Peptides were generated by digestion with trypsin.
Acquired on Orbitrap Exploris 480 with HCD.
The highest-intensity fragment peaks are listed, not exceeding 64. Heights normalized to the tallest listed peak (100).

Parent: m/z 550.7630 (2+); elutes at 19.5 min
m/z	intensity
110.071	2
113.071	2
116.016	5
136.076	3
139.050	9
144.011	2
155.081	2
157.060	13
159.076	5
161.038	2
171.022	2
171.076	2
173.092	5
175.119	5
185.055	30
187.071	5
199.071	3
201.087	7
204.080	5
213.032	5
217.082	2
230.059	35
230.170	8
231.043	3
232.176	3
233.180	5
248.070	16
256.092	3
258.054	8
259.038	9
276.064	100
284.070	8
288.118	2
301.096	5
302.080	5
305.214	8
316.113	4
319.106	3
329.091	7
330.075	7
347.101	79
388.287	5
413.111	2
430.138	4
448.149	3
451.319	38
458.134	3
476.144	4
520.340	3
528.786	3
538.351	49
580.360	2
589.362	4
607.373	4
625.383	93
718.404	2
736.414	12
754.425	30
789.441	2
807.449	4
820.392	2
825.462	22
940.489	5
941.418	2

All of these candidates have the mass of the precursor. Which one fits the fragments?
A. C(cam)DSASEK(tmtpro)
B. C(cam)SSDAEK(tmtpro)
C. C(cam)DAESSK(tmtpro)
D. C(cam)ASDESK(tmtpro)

C - C(cam)DAESSK(tmtpro). Ion types: b and y; matched: 5 for A, 4 for B, 9 for C and 4 for D.

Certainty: 0.99
Fragment matches: 276.064: b2+, 625.383: y3+, 347.101: b3+, 538.351: y2+, 451.319: y1+, 754.425: y4+, 825.462: y5+, 248.070: a2+, 736.414: y4-H2O+, 305.214: tag ion, 258.054: b2-H2O+, 329.091: b3-H2O+, 201.087: int AE, 187.071: int DA, 173.092: int AE-CO, 940.489: y6+, 159.076: int DA-CO, 476.144: b4+, 607.373: y3-H2O+, 807.449: y5-H2O+, 316.113: int DAE, 199.071: int ES-H2O, 319.106: a3+, 458.134: b4-H2O+, 520.340: y2-H2O+, 448.149: a4+, 217.082: int ES, 288.118: int AES